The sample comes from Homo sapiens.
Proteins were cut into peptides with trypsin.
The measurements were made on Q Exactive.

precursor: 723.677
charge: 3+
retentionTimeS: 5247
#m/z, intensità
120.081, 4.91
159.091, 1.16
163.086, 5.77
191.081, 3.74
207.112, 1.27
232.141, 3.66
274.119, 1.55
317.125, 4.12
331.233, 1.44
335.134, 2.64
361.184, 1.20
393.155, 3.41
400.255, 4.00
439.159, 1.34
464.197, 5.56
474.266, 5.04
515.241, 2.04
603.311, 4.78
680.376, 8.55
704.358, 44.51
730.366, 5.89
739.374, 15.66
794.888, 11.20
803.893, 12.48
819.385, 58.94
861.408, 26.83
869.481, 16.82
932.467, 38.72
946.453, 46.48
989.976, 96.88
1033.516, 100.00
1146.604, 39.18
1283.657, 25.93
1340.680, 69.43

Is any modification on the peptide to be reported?
Yes. Mods: carbamylation on the N-terminus.

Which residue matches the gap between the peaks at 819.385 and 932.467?
Here the gap is 113.082, a match for leucine or isoleucine (L/I) with its residue mass of 113.084.

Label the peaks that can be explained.
y2 +GR (232.141) | y3 +E (361.184) | y4 +L (474.266) | y5 +E (603.311) | y6 +T (704.358) | y7 +D (819.385) | y8 +I (932.467) | y9 +T (1033.516) | y10 +L (1146.604) | y11 +H (1283.657) | y12 +G (1340.680) | y13²⁺ +H (739.374) | y14²⁺ +E (803.893) | y15²⁺ +D (861.408) | y17²⁺ +GI (946.453) | y18²⁺ +S (989.976) | b1 +(carb)-F (191.081) | b3 +SG (335.134) | y13-H2O²⁺ (730.366) | y14-H2O²⁺ (794.888) | b3-H2O (317.125) | a1 (163.086) | DEHG internal (439.159) | imm(F) (120.081)

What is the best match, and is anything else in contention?
(carb)-FSGIDEHGHLTIDTELEGR
How sure: strong, 85%
Alternative assignments: something unlisted [very weak, 15%]

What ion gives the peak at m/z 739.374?
m/z 739.374 is due to y13²⁺, that is, the last 13 residues (HGHLTIDTELEGR), charge 2+.

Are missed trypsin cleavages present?
No, none.

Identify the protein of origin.
Nidogen-1 (NID1, P14543), residues 537 to 555.